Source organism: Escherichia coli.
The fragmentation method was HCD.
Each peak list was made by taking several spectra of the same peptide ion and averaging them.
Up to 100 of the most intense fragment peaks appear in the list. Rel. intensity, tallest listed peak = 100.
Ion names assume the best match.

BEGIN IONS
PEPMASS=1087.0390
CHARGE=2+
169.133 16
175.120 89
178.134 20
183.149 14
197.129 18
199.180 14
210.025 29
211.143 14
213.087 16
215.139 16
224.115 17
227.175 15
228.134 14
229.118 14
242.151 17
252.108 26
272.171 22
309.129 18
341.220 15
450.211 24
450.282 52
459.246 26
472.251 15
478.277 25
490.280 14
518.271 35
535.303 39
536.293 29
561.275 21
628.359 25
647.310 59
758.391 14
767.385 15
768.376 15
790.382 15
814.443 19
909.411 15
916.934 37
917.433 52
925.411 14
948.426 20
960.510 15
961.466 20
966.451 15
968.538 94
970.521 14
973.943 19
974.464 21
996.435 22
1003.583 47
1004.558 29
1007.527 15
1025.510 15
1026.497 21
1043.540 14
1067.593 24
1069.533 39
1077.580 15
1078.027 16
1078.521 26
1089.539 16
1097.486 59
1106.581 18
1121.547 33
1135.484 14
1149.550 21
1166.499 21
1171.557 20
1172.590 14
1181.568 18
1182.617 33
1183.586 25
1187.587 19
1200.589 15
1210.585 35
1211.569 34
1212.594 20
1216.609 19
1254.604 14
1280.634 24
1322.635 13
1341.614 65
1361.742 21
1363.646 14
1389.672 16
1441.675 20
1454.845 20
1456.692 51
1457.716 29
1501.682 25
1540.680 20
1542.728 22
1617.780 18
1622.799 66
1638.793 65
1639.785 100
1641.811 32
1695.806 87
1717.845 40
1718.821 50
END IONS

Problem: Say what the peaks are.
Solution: 175.12 (y1) | 199.18 (a2) | 227.18 (b2) | 309.13 (internal NHG) | 341.22 (b3) | 450.28 (a4) | 478.28 (b4) | 518.27 (y4) | 535.30 (b5) | 647.31 (y5) | 909.41 (y7) | 916.93 (y16(2+)) | 917.43 (y16(2+) 13C) | 973.94 (y17(2+)) | 996.44 (y8) | 1078.03 (p-18(2+)) | 1078.52 (p-17(2+)) | 1097.49 (y9) | 1210.59 (y10) | 1211.57 (y10 13C) | 1341.61 (y11) | 1638.79 (y14) | 1639.79 (y14 13C) | 1695.81 (y15)

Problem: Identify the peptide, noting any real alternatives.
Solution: LLNHGPTVMITSFDEQSQR
Confidence in the match: 99%

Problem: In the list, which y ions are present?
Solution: y1, y4, y5, y7, y8, y9, y10, y11, y14, y15, y16 and y17.

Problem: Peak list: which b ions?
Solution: b2, b3, b4 and b5.

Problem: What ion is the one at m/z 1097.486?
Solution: m/z 1097.486 is due to y9, that is, the last 9 residues (TSFDEQSQR), charge 1+.